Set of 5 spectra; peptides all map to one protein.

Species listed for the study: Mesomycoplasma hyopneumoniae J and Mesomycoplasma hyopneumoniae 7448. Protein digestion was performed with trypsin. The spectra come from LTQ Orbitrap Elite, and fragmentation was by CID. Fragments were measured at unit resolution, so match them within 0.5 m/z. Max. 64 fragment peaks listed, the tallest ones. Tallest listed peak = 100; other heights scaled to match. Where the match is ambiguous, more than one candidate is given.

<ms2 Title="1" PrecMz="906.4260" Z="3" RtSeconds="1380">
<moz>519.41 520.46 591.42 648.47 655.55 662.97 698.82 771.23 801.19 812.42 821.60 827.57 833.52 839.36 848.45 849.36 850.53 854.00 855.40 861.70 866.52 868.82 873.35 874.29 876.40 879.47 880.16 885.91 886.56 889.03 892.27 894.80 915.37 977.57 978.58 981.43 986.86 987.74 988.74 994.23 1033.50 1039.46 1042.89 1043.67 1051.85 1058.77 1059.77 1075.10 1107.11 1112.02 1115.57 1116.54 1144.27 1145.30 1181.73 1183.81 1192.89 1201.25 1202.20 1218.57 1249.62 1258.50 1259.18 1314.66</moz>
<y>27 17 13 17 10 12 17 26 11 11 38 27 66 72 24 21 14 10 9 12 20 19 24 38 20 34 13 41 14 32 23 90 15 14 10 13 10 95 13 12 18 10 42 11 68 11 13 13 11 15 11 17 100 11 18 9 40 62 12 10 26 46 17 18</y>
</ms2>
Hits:
1. TTNNGQQM(ox)GQTGSSQGFESLEPFKK, 99%
What each peak is: 519.41 y4, 648.47 y5, 655.55 y11++, 698.82 y12++, 771.23 y14++, 821.60 y15++, 839.36 y23+++, 848.45 y7, 873.35 b8-H2O, 874.29 b8-NH3, 885.91 y16++, 977.57 y8, 978.58 y8 13C, 987.74 y18++, 1051.85 y19++, 1115.57 y20++, 1144.27 y21++, 1181.73 y10, 1201.25 y22++, 1258.50 y23++

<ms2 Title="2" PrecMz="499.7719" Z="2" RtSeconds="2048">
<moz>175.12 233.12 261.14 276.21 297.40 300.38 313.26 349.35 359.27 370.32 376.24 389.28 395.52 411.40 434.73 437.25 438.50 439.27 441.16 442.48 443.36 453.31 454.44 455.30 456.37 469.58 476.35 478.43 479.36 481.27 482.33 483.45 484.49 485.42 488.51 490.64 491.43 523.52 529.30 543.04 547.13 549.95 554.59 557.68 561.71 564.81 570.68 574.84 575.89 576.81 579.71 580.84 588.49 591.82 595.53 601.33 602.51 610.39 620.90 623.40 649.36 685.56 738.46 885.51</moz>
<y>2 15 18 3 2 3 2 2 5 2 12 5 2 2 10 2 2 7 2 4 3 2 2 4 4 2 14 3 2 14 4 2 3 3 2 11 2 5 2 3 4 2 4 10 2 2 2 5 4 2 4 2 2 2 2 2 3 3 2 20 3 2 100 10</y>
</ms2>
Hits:
1. IFDFSITR, 99%
What each peak is: 233.12 a2, 261.14 b2, 276.21 y2, 376.24 b3, 389.28 y3, 476.35 y4, 490.64 p-H2O++, 610.39 b5, 623.40 y5, 738.46 y6, 885.51 y7

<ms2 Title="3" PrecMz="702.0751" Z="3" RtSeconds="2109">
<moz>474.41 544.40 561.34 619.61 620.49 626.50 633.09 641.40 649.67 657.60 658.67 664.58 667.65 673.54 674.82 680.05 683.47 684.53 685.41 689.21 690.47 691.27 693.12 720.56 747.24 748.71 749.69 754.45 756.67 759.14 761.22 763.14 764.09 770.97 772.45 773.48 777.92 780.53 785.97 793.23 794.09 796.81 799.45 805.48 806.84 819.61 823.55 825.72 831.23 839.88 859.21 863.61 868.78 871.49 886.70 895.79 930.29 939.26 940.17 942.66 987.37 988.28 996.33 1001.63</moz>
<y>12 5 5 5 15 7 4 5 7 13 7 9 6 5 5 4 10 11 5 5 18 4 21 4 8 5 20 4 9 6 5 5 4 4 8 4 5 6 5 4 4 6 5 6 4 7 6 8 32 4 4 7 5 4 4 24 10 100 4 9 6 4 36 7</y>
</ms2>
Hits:
1. INSEYLSNKIGIDLGVLKK, 99%
What each peak is: 544.40 y5, 657.60 y6, 658.67 y6 13C, 664.58 y18+++, 693.12 y13++, 749.69 y14++, 831.23 y15++, 895.79 y16++, 930.29 y17-H2O++, 939.26 y17++, 942.66 y9, 996.33 y18++

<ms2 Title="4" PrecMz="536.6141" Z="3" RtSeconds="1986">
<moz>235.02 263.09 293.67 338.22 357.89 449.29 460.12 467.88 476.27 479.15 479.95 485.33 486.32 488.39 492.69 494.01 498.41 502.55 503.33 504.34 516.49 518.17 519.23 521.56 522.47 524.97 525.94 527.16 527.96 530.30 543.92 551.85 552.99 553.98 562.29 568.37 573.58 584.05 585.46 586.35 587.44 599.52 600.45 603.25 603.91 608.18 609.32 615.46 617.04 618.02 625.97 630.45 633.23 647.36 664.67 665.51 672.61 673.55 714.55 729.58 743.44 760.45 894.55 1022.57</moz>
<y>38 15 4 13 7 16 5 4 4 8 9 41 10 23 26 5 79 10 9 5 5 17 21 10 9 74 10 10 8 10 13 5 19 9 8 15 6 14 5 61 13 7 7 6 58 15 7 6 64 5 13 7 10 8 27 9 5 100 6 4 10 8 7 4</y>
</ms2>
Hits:
1. DFLKEFNKTFYR, 99%
What each peak is: 235.02 a2, 263.09 b2, 293.67 y4++, 338.22 y2, 357.89 y5++, 449.29 y10+++, 485.33 y3, 488.39 y7++, 498.41 y11+++, 504.34 b4, 543.92 y8-H2O++, 552.99 y8++, 562.29 b9++, 568.37 y4-H2O, 586.35 y4, 587.44 y4 13C, 617.04 y9++, 633.23 b5, 673.55 y10++, 714.55 y5, 894.55 b7, 1022.57 b8

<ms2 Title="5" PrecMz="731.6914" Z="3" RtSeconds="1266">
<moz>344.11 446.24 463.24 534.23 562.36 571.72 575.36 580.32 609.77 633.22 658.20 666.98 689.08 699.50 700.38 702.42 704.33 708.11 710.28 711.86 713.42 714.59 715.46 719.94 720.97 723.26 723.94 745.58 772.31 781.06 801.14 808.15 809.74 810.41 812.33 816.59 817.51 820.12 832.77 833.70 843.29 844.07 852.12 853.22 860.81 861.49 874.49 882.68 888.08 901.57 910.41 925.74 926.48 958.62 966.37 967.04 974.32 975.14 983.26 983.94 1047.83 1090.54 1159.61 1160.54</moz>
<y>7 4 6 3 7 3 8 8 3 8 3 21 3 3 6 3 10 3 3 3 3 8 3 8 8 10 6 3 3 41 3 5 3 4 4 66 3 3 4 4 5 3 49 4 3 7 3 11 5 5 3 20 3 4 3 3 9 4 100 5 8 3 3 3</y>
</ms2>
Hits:
1. VEDFAADINKSGNQEEAISR, 99%
What each peak is: 344.11 b3, 446.24 y4, 562.36 b5, 575.36 y5, 609.77 y11++, 633.22 b6, 666.98 y12++, 704.33 y6, 723.26 y13++, 781.06 y14++, 816.59 y15++, 852.12 y16++, 861.49 b8, 874.49 b16++, 925.74 y17++, 974.32 y18-H2O++ or y18-NH3++, 983.26 y18++, 1090.54 y10

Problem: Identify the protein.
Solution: Putative adhesin like-protein P146 (MHJ_0663, Q4A925, Mesomycoplasma hyopneumoniae).

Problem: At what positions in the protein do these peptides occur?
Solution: VEDFAADINKSGNQEEAISR (211-230), IFDFSITR (260-267), DFLKEFNKTFYR (473-484), INSEYLSNKIGIDLGVLKK (497-515), TTNNGQQMGQTGSSQGFESLEPFKK (1155-1179).

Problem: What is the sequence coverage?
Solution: Sequence coverage is 6% (84 of 1303 residues).